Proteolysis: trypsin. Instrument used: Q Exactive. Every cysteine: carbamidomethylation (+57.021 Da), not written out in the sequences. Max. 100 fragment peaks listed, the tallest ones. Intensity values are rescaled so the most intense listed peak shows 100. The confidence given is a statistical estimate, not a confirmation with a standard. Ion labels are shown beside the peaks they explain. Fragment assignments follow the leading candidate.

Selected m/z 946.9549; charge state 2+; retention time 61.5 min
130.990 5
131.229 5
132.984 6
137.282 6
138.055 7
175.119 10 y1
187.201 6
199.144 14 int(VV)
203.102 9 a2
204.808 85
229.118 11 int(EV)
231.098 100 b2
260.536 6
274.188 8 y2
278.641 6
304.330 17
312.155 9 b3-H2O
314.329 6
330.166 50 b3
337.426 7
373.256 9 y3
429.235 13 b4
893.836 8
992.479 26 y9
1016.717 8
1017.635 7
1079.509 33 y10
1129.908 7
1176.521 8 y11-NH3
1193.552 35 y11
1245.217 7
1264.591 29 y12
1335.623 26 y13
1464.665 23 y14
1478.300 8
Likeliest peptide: TEVVEAANSGGNFEDVVR
Certainty: firm
Modified residues: none
Elemental formula: C79H125N23O31
Calculated monoisotopic mass: 1891.8912 Da
Intensity explained: 67%
Cleavages seen: 11 of 17
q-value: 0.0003
Precursor neutral mass: 1891.895 Da
Peptide ends: one end was not made by the enzyme
Order not shown by the fragments: T1-E2, G10-D15